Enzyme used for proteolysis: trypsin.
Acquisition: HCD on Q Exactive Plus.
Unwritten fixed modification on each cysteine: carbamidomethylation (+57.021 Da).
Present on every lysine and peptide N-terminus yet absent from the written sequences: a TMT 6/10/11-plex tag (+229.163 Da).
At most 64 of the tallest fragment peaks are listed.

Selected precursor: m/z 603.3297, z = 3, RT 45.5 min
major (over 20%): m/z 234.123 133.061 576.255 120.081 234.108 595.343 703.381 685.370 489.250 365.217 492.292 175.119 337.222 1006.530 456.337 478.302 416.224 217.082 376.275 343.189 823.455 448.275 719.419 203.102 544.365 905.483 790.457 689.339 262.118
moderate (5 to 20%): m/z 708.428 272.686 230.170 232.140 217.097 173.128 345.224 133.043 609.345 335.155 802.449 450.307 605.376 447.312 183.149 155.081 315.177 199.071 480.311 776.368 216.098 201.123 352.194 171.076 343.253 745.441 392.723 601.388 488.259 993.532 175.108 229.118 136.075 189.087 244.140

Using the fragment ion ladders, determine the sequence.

Precursor at m/z 603.3297 and 3+, hence neutral mass 1806.967 Da.

The y series goes from the C-terminus, and its starting value is water plus a proton (19.018):
y1 175.119: +156.101 = R
y2 232.140: +57.021 = G
y3 345.224: +113.084 = L/I
y4 492.292: +147.068 = F
y5 605.376: +113.084 = L/I
y6 719.419: +114.043 = N
y7 790.457: +71.038 = A
y8 905.483: +115.026 = D
y9 1006.530: +101.047 = T
Gap from the last y ion to MH+: 801.44 = a gap (residues unknown)

Here is the b series, read from the N-terminus and starting from a proton (1.007):
b? 489.250: +488.243 = a gap, perhaps C(+57.02) + V, or M + Q, after taking off the terminal +229.16
b? 703.381: +214.131 = a gap, perhaps L/I + T
b? 802.449: +99.068 = V

Result: [488.243 Da][214.131 Da]VTDANLFLGR, incomplete where a mass is shown. Any L could be I.

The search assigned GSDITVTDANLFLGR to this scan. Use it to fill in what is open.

488.243: (tmt)-GSD, 488.243 by calculation
214.131: IT, 214.132 by calculation
Calculated mass 1806.968 Da; observed 1806.967 Da.

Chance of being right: 0.99
What each peak is:
mz,ion
175.119,y1
232.140,y2
345.224,y3
492.292,y4
605.376,y5
719.419,y6
790.457,y7
905.483,y8
1006.530,y9
489.250,b3
703.381,b5
802.449,b6
685.370,b5-H2O
120.081,F immonium
230.170,intact tag